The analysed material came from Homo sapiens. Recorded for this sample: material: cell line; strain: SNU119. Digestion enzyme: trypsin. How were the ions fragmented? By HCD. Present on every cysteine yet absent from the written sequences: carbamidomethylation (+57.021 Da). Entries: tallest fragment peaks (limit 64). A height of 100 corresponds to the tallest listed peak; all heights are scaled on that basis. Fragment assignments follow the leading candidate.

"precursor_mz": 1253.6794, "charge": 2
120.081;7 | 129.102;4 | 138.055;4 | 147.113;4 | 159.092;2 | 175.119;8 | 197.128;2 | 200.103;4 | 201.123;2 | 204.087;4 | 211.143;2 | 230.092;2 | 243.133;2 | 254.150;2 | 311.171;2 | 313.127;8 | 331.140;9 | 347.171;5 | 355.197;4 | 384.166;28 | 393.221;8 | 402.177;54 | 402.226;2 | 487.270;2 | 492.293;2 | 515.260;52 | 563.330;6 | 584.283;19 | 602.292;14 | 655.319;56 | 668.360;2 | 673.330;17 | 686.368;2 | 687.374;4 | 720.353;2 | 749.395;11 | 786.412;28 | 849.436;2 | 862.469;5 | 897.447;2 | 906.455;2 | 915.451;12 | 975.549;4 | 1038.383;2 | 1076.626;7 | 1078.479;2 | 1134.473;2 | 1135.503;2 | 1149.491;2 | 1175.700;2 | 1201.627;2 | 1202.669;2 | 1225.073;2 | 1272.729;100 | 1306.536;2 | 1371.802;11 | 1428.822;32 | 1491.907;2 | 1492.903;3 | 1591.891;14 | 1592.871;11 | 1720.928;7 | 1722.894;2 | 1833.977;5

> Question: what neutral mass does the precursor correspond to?
2505.344 Da, obtained as 2 × (m/z − 1.00728).

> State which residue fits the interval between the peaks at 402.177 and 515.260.
The spacing comes out at 113.083. That corresponds to leucine or isoleucine (L/I), residue mass 113.084.

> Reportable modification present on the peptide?
Yes. Modification(s): carbamylation on the N-terminus.

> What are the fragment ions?
175.119 (y1) | 393.221 (y3) | 492.293 (y4) | 563.330 (y5) | 749.395 (y7) | 862.469 (y8) | 1272.729 (y12) | 1371.802 (y13) | 1428.822 (y14) | 1591.891 (y15) | 1720.928 (y16) | 230.092 (b1) | 331.140 (b2) | 402.177 (b3) | 515.260 (b4) | 602.292 (b5) | 673.330 (b6) | 786.412 (b7) | 915.451 (b8) | 313.127 (b2-H2O) | 384.166 (b3-H2O) | 584.283 (b5-H2O) | 655.319 (b6-H2O) | 897.447 (b8-H2O) | 487.270 (a4) | 197.128 (int VP) | 201.123 (int IS) | 243.133 (int LE) | 254.150 (int GVP) | 120.081 (immonium F) | 159.092 (immonium W)

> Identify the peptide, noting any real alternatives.
(carb)-WTAISALEYGVPVTLIGEAVFAR
Match probability: 0.99
Runners-up: nothing close

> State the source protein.
6-phosphogluconate dehydrogenase, decarboxylating (PGD, P52209), residues 266 to 288.

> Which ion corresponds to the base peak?
For m/z 1272.729, the assignment is y12: the last 12 residues (PVTLIGEAVFAR), charge 1+.